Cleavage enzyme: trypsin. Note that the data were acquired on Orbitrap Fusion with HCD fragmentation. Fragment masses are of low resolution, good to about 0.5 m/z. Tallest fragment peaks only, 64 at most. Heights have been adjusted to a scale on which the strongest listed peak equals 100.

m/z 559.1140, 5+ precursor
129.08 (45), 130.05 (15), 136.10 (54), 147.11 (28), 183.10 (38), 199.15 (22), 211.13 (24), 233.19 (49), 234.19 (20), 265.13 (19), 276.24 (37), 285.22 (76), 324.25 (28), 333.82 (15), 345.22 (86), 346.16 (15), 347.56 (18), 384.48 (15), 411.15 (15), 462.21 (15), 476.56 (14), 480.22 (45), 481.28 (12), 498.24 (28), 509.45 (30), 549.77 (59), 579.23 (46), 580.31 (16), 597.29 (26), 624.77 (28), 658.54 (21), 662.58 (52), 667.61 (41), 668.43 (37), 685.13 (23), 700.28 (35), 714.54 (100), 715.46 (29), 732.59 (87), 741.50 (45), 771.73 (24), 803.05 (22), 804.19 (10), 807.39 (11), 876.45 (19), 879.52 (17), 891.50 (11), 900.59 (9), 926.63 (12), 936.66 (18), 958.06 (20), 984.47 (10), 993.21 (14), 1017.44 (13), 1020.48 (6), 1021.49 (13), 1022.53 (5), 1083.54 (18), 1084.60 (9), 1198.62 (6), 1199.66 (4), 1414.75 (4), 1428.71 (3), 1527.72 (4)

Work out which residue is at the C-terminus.
Lysine (K).

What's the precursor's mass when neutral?
That works out to 2790.534 Da: (m/z − 1.00728) × 5.

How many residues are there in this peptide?
Residues: 25.

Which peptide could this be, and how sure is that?
SVHSSVPLLNSKDPIDRIIEFVPTK, probability 99%

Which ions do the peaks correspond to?
129.08: y1-H2O, 147.11: y1, 324.25: b3, 345.22: y3, 347.56: b7^2+, 411.15: b4, 480.22: b5-H2O, 481.28: b5-H2O isotope, 498.24: b5, 579.23: b6-H2O, 580.31: b6-H2O isotope, 597.29: b6, 662.58: y17^3+, 700.28: y18^3+, 714.54: y12^2+, 732.59: y19^3+, 807.39: b8, 879.52: y15^2+, 936.66: y16^2+, 993.21: y17^2+

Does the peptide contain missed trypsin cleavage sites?
Cleavage did not occur after K12 and R17; the total is 2.